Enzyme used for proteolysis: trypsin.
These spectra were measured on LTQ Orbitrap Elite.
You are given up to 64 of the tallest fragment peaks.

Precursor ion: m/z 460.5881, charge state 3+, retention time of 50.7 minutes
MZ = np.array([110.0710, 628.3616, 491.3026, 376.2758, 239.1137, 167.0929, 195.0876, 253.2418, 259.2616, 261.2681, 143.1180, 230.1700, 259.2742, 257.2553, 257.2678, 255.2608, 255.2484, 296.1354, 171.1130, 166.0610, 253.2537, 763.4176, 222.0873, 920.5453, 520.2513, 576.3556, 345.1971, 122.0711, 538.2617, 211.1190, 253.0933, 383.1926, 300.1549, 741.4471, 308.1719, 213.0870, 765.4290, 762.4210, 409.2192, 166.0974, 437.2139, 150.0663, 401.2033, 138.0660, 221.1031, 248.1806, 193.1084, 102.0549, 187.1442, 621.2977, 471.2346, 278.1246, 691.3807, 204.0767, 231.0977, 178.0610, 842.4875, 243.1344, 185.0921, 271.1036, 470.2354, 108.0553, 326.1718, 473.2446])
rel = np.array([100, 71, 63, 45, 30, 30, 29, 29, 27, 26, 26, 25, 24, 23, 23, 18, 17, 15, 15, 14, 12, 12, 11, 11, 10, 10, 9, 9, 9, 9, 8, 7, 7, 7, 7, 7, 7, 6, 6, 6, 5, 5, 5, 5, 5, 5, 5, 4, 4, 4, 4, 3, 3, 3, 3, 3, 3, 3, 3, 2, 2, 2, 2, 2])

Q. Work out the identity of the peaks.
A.
  376.2758 y1 +K(+229.16)
  491.3026 y2 +D
  628.3616 y3 +H
  741.4471 y4 +I
  842.4875 y5 +T
  239.1137 b2 +TH
  296.1354 b3 +G
  409.2192 b4 +I
  538.2617 b5 +E
  221.1031 b2-H2O
  278.1246 b3-H2O
  520.2513 b5-H2O
  621.2977 b6-H2O
  211.1190 a2
  143.1180 int GI-CO
  167.0929 int HG-CO
  171.1130 int GI
  195.0876 int HG
  213.0870 int ET-H2O
  231.0977 int ET
  243.1344 int IE
  253.0933 int HD
  300.1549 int GIE
  308.1719 int HGI
  401.2033 int GIET
  437.2139 int HGIE
  102.0549 E immonium
  110.0710 H immonium
  230.1700 cleaved tag

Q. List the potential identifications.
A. THGIETIHDK(+229.16)
Match confidence: 99%

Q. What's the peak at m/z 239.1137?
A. At m/z 239.1137: b2, corresponding to the first 2 residues (TH), charge 1+.

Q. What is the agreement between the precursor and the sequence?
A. Since the calculated m/z is 460.5875, the error works out to +1.2 ppm.

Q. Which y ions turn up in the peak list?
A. y1, y2, y3, y4 and y5.

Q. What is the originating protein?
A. VWFD domain-containing protein (MGAL_10B086551, A0A8B6HLW0), residues 265 to 274 (other genes whose proteins hold it: 1).